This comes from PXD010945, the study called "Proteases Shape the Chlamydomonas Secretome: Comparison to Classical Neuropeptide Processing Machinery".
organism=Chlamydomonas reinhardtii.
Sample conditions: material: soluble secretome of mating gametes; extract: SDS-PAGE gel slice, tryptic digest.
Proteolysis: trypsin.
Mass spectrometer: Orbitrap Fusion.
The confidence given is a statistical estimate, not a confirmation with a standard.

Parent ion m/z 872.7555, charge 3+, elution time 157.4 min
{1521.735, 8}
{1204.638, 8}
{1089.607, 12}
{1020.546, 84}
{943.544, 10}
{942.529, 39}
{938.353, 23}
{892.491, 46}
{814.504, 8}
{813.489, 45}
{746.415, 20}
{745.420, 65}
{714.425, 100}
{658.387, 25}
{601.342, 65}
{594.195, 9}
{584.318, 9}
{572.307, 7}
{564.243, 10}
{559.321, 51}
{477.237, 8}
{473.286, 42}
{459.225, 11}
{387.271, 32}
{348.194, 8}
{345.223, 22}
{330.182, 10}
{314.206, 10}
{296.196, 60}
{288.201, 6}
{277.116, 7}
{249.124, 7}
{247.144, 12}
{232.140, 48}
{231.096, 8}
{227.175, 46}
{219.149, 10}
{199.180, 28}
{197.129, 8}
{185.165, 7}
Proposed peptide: VFTEIGPGFFDSDDFEVLQQLGR
How sure: 99%
Formula: C120H174N28O38
Calculated mass: 2615.2544 Da
Cleavages seen: 13 of 22
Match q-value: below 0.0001
Protein match: Protein kinase domain-containing protein (CHLRE_03g204300v5, A0A2K3DZ53)
Location: 101-123
Protein's organism: Chlamydomonas reinhardtii
Measured neutral mass: 2615.245 Da
Annotated peaks:
219.149,a2
231.096,internal-TE
232.140,y2
247.144,b2
249.124,internal-FT
277.116,internal-FE
330.182,b3-H2O
345.223,y3
348.194,b3
459.225,b4-H2O
473.286,y4
477.237,b4
564.243,internal-PGFFD
572.307,b5-H2O
584.318,y5-NH3
601.342,y5
714.425,y6
813.489,y7
942.529,y8
1089.607,y9
1204.638,y10
1521.735,y13